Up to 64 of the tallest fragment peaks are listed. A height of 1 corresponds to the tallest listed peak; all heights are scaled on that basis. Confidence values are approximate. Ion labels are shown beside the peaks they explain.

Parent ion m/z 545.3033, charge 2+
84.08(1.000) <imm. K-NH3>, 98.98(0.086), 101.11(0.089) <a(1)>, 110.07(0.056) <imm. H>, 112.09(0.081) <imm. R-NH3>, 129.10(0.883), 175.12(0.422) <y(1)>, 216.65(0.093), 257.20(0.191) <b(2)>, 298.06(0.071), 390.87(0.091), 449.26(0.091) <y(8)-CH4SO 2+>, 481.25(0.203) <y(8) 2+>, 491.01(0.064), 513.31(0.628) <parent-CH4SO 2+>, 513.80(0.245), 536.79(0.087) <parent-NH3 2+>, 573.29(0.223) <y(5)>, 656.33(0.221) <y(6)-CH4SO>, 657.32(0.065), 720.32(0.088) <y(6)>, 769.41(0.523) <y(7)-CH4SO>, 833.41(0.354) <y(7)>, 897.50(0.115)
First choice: KKLM[Oxidation]GFGHR
Match confidence: high
Modified residues: oxidation on M4 | Molecular formula: C48H80N16O11S | Calculated monoisotopic mass: 1088.5913 Da | Matched intensity: 71% | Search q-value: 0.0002 | Observed mass: 1088.592 Da

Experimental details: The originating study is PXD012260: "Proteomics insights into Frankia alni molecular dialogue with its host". Sampled organism(s): Frankia alni ACN14a. The sample: strain: ACN14a. The peptides come from proteins digested with trypsin. Spectra were acquired on Q Exactive.